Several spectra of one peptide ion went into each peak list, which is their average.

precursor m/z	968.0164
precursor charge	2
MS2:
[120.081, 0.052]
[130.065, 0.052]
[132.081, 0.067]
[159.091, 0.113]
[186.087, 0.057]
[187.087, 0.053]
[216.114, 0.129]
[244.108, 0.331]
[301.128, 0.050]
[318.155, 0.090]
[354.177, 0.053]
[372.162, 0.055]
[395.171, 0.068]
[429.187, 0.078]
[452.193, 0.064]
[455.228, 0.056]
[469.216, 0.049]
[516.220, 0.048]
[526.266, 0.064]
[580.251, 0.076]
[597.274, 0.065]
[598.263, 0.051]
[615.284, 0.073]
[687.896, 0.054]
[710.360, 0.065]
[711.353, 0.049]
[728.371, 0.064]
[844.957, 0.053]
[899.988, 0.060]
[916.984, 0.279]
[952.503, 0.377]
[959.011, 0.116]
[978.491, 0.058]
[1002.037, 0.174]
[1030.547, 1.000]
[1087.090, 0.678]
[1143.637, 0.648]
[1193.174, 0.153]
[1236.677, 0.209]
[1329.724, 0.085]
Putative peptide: QPFVASTLLGATTMEQLK
Confidence: tentative, 60%
Close rivals: n/a
Peak annotations: 978.49 y9 | 687.90 y13-H2O++ | 455.23 b4-NH3 | 526.27 b5-NH3 | 959.01 p-H2O++ | 120.08 imm(F)

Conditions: The sample comes from Escherichia coli. The method of fragmentation was HCD.